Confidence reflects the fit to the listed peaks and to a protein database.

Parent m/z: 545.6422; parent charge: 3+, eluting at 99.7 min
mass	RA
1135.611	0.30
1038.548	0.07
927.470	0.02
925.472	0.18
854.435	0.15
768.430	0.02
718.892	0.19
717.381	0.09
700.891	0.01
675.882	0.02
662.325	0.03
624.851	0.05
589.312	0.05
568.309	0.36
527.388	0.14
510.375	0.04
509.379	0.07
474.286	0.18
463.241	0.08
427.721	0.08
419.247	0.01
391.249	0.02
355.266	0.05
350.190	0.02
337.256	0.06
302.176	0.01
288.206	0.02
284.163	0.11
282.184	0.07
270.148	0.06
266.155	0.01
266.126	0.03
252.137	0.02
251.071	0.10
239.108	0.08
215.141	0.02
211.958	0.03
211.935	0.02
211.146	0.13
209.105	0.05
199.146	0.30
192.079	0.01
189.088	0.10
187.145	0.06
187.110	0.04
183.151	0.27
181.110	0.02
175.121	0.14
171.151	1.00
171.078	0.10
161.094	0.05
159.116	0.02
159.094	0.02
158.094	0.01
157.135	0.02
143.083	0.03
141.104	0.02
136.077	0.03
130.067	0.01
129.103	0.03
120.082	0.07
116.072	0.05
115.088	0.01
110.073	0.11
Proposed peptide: VVSTLPIAHQDWLR [confident]
PTMs: none; Formula: C75H119N21O20; Precursor mass error: +6.6 ppm; Intensity explained: 81%; Bond coverage: 12 of 13; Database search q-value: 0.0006; Protein: Immunoglobulin heavy constant mu (IGHM, G1THZ6); Position in protein: 192-205; Neutral mass: 1633.905 Da; Order not shown by the fragments: S3-T4
Peak identities:
- y1, 175.121
- y2, 288.206
- y3, 474.286
- y4, 589.312
- y5, 717.381
- y6, 854.435
- y6(2+), 427.721
- y7, 925.472
- y7(2+), 463.241
- y8, 1038.548
- y9, 1135.611
- y9(2+), 568.309
- y10(2+), 624.851
- y12(2+), 718.892
- y13(2+), 768.430
- b2, 199.146
- y1-17, 158.094
- y5-18(2+), 350.190
- a2, 171.151
- VS-28 internal, 159.116
- ST-28 internal, 161.094
- ST-18 internal, 171.078
- AH-28 internal, 181.110
- LP-28 internal, 183.151
- VS internal, 187.110
- TL-28 internal, 187.145
- ST internal, 189.088
- AH internal, 209.105
- LP internal, 211.146
- TL internal, 215.141
- HQ internal, 266.126
- PIA internal, 282.184
- STL-18 internal, 284.163
- STL internal, 302.176
- PIAH internal, 419.247
- immonium H, 110.073
- immonium W, 159.094

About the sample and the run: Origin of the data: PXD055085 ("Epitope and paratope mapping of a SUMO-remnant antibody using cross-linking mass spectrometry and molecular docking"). Species of origin: Oryctolagus sp. 'Rabbit_OD'. Experimental condition: material: purified SUMO-remnant antibody; treatment: cross-linked with NQTGG peptide (DSS). Cleavage enzyme: trypsin.